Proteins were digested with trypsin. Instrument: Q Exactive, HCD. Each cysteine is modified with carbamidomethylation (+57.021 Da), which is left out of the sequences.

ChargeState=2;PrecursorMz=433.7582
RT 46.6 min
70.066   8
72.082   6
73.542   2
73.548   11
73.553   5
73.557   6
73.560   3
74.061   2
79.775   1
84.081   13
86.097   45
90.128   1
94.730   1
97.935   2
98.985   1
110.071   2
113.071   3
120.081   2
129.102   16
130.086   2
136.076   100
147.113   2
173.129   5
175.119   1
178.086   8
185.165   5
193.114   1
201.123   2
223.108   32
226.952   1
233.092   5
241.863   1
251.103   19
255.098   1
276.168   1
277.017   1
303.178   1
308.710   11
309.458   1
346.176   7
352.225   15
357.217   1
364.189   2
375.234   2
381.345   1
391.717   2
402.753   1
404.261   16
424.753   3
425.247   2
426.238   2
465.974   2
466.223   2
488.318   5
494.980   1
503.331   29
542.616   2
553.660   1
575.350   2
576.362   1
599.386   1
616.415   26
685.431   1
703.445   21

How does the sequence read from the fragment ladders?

From precursor m/z 433.7582 and charge 2+, the neutral mass comes to 865.502 Da.

y series (read from the C-terminus; start 19.018, water plus a proton):
y1 147.113: +128.095 = K
y3 404.261: +257.148 = a mass that would fit E + K, or R + T
y4 503.331: +99.070 = V
y5 616.415: +113.084 = L/I
y6 703.445: +87.030 = S
Subtracting the last y ion from MH+: 163.06 = Y

Reading from the N-terminal end, the b series starts at a proton (1.007):
b2 251.103: +250.096 = a mass that would fit S + Y
b3 364.189: +113.086 = L/I

That gives YSLV[257.148]K; these steps do not settle the rest. Mass does not tell L from I, so L stands for either.

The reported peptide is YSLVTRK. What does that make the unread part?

257.148 = TR (calculated 257.149)
Whole peptide: calculated 865.502 Da, measured 865.502.

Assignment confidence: 0.99
Fragment ions: imm. Y (136.076) | imm. L/I (86.097) | a2+ (223.108) | y4+ (503.331) | y5+ (616.415) | y6+ (703.445) | b2+ (251.103) | y1-H2O+ (129.102) | y3+ (404.261) | y6++ (352.225) | imm. K-NH3 (84.081) | y5++ (308.710) | b3-H2O+ (346.176) | imm. V (72.082) | internal SL-CO (173.129) | b2-H2O+ (233.092) | prec-H2O++ (424.753) | y1-NH3+ (130.086) | b3+ (364.189) | y1+ (147.113) | internal SL (201.123) | prec-NH3++ (425.247) | imm. T (74.061) | y6-H2O+ (685.431) | y5-NH3+ (599.386)